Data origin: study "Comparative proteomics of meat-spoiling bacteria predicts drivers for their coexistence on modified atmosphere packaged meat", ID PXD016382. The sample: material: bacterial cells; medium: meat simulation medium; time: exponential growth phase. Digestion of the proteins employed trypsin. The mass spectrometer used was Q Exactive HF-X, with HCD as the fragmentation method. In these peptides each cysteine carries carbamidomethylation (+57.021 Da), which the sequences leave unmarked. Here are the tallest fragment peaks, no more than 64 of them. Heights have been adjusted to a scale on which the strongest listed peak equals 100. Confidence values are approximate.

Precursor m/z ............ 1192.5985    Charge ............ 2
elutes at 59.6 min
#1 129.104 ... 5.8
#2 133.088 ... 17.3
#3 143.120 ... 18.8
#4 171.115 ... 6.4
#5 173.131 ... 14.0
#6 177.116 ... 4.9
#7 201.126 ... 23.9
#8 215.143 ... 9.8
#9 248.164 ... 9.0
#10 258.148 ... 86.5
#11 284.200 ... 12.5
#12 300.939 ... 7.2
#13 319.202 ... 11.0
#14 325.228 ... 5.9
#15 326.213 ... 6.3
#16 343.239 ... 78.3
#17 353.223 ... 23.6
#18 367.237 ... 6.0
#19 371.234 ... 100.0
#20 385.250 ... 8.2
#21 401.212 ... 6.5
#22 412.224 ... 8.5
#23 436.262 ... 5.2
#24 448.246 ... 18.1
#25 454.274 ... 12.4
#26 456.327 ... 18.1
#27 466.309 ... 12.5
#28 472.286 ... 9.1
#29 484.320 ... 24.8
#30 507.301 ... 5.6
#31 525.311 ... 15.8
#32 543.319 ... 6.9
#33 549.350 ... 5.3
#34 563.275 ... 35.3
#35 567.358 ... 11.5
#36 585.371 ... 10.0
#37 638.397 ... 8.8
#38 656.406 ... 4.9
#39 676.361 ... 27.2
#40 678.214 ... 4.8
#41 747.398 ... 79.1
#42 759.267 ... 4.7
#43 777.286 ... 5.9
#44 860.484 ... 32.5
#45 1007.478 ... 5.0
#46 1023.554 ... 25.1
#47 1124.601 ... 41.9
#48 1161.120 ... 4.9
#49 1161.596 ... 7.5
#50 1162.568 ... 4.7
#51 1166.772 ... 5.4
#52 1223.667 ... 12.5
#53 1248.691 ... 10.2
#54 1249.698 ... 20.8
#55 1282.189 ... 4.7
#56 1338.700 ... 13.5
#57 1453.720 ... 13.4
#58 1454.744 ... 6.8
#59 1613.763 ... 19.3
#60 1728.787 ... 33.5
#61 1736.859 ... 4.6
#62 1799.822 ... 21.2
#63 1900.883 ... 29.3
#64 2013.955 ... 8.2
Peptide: SLGIITADCDDVTYIALDEATK
Certainty: very high, 99%
Formula: C102H166N24O39S
Explained intensity: 82%
Backbone bonds with an ion: 19 of 21
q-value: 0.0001
Source protein: Ethanolamine carboxysome structural protein, BMC family (eutL, A0A1D2L255)
Organism: Brochothrix thermosphacta
Neutral mass: 2383.182 Da
Residues the ladder does not order: S1-L2, T21-K22
Peak annotations:
mz,ion
248.164,y2+
319.202,y3+
448.246,y4+
563.275,y5+
676.361,y6+
747.398,y7+
860.484,y8+
1023.554,y9+
1124.601,y10+
1223.667,y11+
1338.700,y12+
1453.720,y13+
1613.763,y14+
1728.787,y15+
1799.822,y16+
1900.883,y17+
2013.955,y18+
1007.478,y18++
201.126,b2+
258.148,b3+
371.234,b4+
484.320,b5+
585.371,b6+
656.406,b7+
129.104,y1-H2O+
353.223,b4-H2O+
466.309,b5-H2O+
567.358,b6-H2O+
638.397,b7-H2O+
173.131,a2+
343.239,a4+
456.327,a5+
143.120,LG-CO internal
171.115,LG internal
215.143,IT internal
284.200,LGI internal
385.250,GIIT internal
401.212,ITAD internal